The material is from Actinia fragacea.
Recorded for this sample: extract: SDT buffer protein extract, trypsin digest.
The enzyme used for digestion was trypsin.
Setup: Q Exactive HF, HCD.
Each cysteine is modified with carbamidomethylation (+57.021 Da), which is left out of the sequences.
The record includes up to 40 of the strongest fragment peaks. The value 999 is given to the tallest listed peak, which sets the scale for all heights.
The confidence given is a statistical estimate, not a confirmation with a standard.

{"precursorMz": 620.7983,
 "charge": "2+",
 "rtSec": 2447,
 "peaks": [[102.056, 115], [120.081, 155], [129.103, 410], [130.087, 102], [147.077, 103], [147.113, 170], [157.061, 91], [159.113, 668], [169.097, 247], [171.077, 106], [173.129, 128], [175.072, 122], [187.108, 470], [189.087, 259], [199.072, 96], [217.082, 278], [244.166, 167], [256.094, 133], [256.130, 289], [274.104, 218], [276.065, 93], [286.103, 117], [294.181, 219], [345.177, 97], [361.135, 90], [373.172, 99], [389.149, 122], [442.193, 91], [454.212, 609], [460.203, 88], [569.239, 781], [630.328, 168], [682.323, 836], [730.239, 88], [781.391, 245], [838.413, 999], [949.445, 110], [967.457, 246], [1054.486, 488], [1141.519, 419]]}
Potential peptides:
1. VSSEGVIDCFK, probability 99%
Mass error: +1.2 ppm; Matched intensity: 92%; Bonds covered: 10 of 10; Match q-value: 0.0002; Source protein: Myosin-2 essential light chain-like (LOC116291873, A0A6P8HQL0); Protein positions: 85-95; Neutral mass: 1239.582 Da; Stretches of unproven order: none
Peak assignments: y7 838.413 | y5 682.323 | y4 569.239 | a2 159.113 | y3 454.212 | y9 1054.486 | b2 187.108 | y10 1141.519 | y1-H2O 129.103 | b3-H2O 256.130 | int(SE) 217.082 | int(SE-CO) 189.087 | b2-H2O 169.097 | y8 967.457 | y6 781.391 | y2 294.181 | int(SEG) 274.104 | y1 147.113 | immonium F 120.081 | int(SEG-H2O) 256.094 | int(IDC) 389.149 | int(SS) 175.072 | immonium E 102.056 | y8-H2O 949.445 | int(SS-CO) 147.077 | y1-NH3 130.087 | int(SEGV) 373.172 | int(SE-H2O) 199.072 | int(DC) 276.065 | b5-H2O 442.193 | int(SS-H2O) 157.061 | int(SSEG) 361.135 | b5 460.203